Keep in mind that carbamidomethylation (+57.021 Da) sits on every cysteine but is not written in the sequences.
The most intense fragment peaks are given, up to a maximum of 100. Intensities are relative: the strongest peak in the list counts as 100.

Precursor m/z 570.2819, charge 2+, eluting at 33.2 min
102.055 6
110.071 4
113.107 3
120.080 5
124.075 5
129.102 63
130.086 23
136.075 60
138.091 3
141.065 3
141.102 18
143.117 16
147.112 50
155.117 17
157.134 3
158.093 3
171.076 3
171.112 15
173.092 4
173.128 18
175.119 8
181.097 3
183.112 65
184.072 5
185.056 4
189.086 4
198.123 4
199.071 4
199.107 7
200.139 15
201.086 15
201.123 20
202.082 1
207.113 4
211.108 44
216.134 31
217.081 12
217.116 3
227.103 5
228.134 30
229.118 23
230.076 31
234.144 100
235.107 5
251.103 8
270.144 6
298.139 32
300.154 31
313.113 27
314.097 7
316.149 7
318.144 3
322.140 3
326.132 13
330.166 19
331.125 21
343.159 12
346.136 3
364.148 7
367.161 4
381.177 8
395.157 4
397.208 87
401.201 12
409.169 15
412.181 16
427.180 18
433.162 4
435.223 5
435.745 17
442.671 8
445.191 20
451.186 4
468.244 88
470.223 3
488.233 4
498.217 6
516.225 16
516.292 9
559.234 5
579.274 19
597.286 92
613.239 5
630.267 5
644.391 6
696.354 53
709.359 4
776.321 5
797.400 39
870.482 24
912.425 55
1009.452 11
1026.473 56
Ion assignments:
* 147.11 = y1 +K
* 234.14 = y2 +S
* 397.21 = y3 +Y
* 468.24 = y4 +A
* 597.29 = y5 +E
* 696.35 = y6 +V
* 797.40 = y7 +T
* 912.43 = y8 +D
* 1026.47 = y9 +N
* 228.13 = b2 +IN
* 343.16 = b3 +D
* 129.10 = y1-H2O
* 130.09 = y1-NH3
* 216.13 = y2-H2O
* 217.12 = y2-NH3
* 579.27 = y5-H2O
* 1009.45 = y9-NH3
* 211.11 = b2-NH3
* 326.13 = b3-NH3
* 427.18 = b4-NH3
* 200.14 = a2
* 173.09 = EA-CO internal
* 173.13 = TV-CO internal
* 183.11 = TV-H2O internal
* 189.09 = DT-CO internal
* 199.07 = DT-H2O internal
* 201.09 = EA internal
* 201.12 = TV internal
* 202.08 = ND-CO internal
* 207.11 = AY-CO internal
* 217.08 = DT internal
* 229.12 = VE internal
* 230.08 = ND internal
* 235.11 = AY internal
* 251.10 = YS internal
* 298.14 = DTV-H2O internal
* 300.15 = VEA internal
* 313.11 = NDT-H2O internal
* 316.15 = DTV internal
* 322.14 = AYS internal
* 330.17 = TVE internal
* 331.13 = NDT internal
* 346.14 = EAY-H2O internal
* 364.15 = EAY internal
* 401.20 = TVEA internal
* 445.19 = DTVE internal
* 102.06 = Imm-E
* 136.08 = Imm-Y
Rank 1: INDTVEAYSK
Probability correct: 0.99
Molecular formula: C49H78N12O19; Monoisotopic mass: 1138.5506 Da; Mass error: -1.2 ppm; Backbone bonds with an ion: 9 of 9; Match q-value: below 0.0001; From protein: Tetratricopeptide repeat protein (HMPREF9195_01450, A0AA87TER6); Position in protein: 389-398; Neutral mass: 1138.549 Da; Residues the ladder does not order: none

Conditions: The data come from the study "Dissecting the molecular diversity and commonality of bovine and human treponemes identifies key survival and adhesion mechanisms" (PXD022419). Sample conditions: material: cell pellet. The digesting enzyme was trypsin. Mass spectrometer: Q Exactive.